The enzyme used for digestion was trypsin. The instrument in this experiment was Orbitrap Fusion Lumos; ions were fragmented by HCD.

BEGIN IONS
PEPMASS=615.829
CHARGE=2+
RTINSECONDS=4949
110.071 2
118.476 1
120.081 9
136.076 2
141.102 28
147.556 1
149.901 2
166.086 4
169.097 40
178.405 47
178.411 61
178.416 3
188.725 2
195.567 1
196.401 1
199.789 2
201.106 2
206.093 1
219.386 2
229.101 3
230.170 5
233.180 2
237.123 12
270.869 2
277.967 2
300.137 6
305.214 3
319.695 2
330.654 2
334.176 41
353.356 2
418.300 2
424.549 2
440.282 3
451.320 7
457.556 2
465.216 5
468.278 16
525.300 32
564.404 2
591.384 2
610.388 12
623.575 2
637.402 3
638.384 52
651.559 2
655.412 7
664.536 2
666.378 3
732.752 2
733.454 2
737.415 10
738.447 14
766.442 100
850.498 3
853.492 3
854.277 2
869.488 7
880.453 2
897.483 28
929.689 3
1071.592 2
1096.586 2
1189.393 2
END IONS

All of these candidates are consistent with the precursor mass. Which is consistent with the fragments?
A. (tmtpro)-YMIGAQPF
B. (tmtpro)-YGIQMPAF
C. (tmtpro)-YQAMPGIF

B, peptide (tmtpro)-YGIQMPAF.

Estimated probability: 0.99
Ions assigned: 166.086 -> y1+; 237.123 -> y2+; 334.176 -> y3+; 465.216 -> y4+; 468.278 -> b1+; 525.300 -> b2+; 638.384 -> b3+; 766.442 -> b4+; 897.483 -> b5+; 880.453 -> b5-NH3+; 440.282 -> a1+; 610.388 -> a3+; 738.447 -> a4+; 869.488 -> a5+; 141.102 -> int(PA-CO); 169.097 -> int(PA); 201.106 -> int(MP-CO); 229.101 -> int(MP); 300.137 -> int(MPA); 120.081 -> immonium F; 136.076 -> immonium Y; 305.214 -> cleaved tag